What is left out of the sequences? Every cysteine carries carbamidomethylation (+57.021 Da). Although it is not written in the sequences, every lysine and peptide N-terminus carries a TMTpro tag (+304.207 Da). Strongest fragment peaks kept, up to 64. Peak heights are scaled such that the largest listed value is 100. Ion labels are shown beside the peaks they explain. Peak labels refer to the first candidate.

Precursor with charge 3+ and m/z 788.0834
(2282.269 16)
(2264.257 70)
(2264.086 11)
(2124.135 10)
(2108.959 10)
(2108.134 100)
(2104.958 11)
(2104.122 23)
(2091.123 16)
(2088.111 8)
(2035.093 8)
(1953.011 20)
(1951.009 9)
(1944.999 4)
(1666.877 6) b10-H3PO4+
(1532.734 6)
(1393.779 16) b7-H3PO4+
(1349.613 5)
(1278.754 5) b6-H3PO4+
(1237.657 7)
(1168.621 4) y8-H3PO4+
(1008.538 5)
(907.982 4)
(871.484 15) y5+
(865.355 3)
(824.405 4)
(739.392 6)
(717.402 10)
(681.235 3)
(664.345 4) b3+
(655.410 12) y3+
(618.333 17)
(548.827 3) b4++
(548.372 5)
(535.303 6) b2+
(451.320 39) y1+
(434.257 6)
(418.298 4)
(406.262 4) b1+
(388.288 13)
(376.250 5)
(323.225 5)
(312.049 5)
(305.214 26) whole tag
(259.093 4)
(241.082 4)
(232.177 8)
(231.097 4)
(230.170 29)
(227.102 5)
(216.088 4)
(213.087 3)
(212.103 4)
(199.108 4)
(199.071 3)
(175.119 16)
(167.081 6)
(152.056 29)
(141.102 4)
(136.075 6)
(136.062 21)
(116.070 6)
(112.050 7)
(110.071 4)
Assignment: TEEKIS[+79.9663]DSEGFK
Est. probability: 98%
Modifications: phosphorylation on S6; Monoisotopic mass: 2361.2287 Da; Share of listed intensity explained: 19%; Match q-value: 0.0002; Protein: Splicing factor, proline- and glutamine-rich (Sfpq, Q8VIJ6); Observed mass: 2361.228 Da; Residues whose order the peaks leave open: I5-D7, S8-E9, G10-F11

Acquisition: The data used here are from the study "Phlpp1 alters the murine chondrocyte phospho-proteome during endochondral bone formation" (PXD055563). Organism: Mus musculus. Experimental condition: material: chondrocytes; extract: phosphopeptide enriched (Fe-NTA); fraction: 06. Digestion was done with trypsin. The data come from Orbitrap Fusion Lumos.